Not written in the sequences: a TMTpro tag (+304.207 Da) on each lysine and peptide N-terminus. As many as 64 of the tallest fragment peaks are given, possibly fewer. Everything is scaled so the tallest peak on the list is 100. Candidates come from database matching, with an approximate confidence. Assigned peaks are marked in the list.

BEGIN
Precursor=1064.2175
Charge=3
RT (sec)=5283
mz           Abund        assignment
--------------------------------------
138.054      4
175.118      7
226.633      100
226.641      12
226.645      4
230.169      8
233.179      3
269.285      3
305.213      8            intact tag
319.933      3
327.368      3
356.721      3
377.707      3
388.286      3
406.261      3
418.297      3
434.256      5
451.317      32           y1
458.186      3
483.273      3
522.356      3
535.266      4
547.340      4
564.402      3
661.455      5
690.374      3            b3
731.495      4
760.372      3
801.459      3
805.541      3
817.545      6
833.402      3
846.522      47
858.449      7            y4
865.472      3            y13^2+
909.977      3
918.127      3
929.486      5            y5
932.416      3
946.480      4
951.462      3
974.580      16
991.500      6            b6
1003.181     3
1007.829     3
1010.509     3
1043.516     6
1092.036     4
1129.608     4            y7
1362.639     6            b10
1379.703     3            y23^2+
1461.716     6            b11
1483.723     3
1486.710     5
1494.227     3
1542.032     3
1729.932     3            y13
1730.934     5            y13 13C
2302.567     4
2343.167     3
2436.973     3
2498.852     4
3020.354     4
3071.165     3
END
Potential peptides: {"QEQATEENAGVPVGPHLSLAYEDK": 0.90}
Monoisotopic mass: 3189.6439 Da
Mass error: -4.1 ppm
Matched intensity: 21%
Bond coverage: 9 of 23
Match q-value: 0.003
Protein: Paired amphipathic helix protein Sin3a (Sin3a, Q60520)
Residues: 762-785
Organism: Mus musculus

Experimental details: The biological source of the sample is Mus musculus. Tissue fractions run on short gels, in-gel trypsin digestion, 18-plex TMT labelling, basic pH reverse phase fractionation, nano C18 LC-MS/MS (90 min gradient) on Orbitrap Exploris 480, data-dependent HCD. Sample details: run type: fraction series; material: soleus muscle; fraction: 54. Proteins were subjected to digestion with trypsin. Fragmentation by HCD; spectra measured on Orbitrap Exploris 480.